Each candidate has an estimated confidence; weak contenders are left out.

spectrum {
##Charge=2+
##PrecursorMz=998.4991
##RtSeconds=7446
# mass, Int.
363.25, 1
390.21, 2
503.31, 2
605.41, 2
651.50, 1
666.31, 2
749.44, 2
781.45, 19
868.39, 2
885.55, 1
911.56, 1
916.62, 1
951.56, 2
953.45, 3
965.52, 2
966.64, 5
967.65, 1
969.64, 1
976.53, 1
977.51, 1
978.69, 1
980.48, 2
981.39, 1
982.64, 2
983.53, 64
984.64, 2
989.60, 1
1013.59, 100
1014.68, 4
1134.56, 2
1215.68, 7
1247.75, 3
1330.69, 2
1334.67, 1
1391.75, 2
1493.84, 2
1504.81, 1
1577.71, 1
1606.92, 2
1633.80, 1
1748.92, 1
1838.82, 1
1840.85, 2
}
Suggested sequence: (tmt)-C(cam)LYDSDPPTLLETSR
ID confidence: 0.99
Mods: a TMT 6/10/11-plex tag on the N-terminus and carbamidomethylation on C1
Elemental formula: C83[13C]4H139N20[15N]O30S
Calculated mass: 1994.9822 Da
Precursor mass error: +0.7 ppm
Intensity explained: 82%
Termini: one end was not made by the enzyme
Identified fragments:
| m/z | ion |
|---|---|
| 363.25 | y(3) |
| 390.21 | b(1) |
| 503.31 | b(2) |
| 605.41 | y(5) |
| 781.45 | b(4) |
| 868.39 | b(5) |
| 965.52 | b(6)-H2O |
| 983.53 | b(6) |
| 984.64 | b(6) 13C |
| 1013.59 | y(9) |
| 1014.68 | y(9) 13C |
| 1215.68 | y(11) |
| 1391.75 | b(10) |
| 1493.84 | y(13) |
| 1504.81 | b(11) |

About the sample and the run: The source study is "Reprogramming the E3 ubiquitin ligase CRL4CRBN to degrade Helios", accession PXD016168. Species of origin: Homo sapiens. Experimental condition: run type: fraction series; strain: Jurkat; material: cells; health: T-cell acute lymphoblastic leukemia cell line; time: 4 hours; tmt channels: vehicle (DMSO) x3, ALV1 1 µM, ALV2 1 µM; fraction: 19. Proteolysis was carried out with trypsin. Spectra were recorded on Orbitrap Fusion Lumos using CID fragmentation. Low-resolution MS/MS; allow 0.5 m/z on fragment masses.